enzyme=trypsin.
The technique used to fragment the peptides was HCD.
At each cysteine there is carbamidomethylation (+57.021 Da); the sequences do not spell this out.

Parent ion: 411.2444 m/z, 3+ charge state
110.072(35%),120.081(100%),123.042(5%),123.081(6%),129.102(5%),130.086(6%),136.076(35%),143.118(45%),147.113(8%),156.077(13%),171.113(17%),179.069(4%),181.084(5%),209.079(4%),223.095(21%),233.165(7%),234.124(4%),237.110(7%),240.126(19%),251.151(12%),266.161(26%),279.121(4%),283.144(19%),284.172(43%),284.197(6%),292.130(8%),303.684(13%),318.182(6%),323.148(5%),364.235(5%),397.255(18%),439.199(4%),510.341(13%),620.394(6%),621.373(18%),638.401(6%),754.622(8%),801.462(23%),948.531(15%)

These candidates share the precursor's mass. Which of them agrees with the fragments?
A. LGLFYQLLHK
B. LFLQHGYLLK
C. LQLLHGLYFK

A
The counts of b and y ions that match are 9 for A, 1 for B and 1 for C.

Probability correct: 99%
Interpreted peaks:
mz,ion
110.07,H immonium
120.08,F immonium
129.10,y1-H2O
130.09,y1-NH3
136.08,Y immonium
143.12,a2
147.11,y1
171.11,b2
251.15,int(LH)
266.16,y2-H2O
284.17,y2
284.20,b3
292.13,int(YQ)
318.18,int(GLF)
364.24,int(LLH)
397.26,y3
439.20,int(FYQ)
510.34,y4
621.37,y5-NH3
638.40,y5
801.46,y6
948.53,y7